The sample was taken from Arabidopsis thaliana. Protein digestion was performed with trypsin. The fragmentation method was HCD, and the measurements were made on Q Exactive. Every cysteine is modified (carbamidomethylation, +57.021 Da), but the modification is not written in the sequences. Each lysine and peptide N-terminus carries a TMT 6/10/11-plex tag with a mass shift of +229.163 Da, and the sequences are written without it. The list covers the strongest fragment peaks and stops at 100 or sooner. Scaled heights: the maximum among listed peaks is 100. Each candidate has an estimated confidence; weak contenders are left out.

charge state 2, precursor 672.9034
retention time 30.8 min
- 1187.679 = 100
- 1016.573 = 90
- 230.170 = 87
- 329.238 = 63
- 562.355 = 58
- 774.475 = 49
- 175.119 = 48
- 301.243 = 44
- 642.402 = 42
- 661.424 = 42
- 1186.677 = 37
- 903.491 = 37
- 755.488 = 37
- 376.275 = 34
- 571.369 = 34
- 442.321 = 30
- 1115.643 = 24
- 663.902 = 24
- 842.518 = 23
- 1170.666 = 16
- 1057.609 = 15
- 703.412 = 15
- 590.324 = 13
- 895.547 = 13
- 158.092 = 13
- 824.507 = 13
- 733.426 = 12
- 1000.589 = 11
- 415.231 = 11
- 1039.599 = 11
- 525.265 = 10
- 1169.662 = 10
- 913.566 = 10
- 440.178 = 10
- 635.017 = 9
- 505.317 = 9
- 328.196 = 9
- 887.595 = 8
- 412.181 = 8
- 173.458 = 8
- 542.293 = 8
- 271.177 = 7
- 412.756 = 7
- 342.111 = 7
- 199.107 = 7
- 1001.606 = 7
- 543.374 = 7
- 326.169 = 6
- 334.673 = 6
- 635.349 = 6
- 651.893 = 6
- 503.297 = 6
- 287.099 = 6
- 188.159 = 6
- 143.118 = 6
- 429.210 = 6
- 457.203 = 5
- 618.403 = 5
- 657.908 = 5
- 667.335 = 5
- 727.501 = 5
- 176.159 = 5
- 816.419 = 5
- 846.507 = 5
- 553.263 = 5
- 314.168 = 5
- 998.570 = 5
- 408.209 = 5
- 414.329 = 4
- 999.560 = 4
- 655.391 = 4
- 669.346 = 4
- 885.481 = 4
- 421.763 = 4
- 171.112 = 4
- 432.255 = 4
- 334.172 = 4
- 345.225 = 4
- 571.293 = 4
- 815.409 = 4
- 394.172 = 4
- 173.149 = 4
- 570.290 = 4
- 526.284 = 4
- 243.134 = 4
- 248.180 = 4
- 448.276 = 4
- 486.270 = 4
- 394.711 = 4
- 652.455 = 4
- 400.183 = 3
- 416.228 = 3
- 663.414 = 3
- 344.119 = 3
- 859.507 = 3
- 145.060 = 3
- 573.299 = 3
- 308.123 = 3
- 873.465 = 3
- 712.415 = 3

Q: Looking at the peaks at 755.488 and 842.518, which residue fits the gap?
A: gap=87.030; residue=serine (S); residue mass=87.032

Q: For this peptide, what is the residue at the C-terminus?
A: Arginine, symbol R.

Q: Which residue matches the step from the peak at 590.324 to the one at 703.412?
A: The two peaks differ by 113.088; this matches leucine or isoleucine (L/I), residue mass 113.084.

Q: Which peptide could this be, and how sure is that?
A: VLEALSASGLR (confidence 99%)

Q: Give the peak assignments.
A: 143.118 int(GL-CO), 145.060 int(SG), 158.092 y1-NH3, 171.112 int(GL), 175.119 y1, 230.170 whole tag, 243.134 int(LE), 271.177 y2-NH3, 301.243 a1, 328.196 y3-NH3, 329.238 b1, 345.225 y3, 414.329 a2, 415.231 y4-NH3, 432.255 y4, 442.321 b2, 486.270 y5-NH3, 503.297 y5, 543.374 a3, 571.369 b3, 573.299 y6-NH3, 590.324 y6, 642.402 b4, 663.902 prec-H2O++, 703.412 y7, 755.488 b5, 824.507 b6-H2O, 842.518 b6, 885.481 y9-H2O, 895.547 b7-H2O, 903.491 y9, 998.570 y10-H2O, 1000.589 b8, 1016.573 y10, 1039.599 b9-H2O, 1057.609 b9

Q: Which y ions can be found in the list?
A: y1, y3, y4, y5, y6, y7, y9 and y10.

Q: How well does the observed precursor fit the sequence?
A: Referenced to the computed m/z of 672.9061, the error is -3.9 ppm.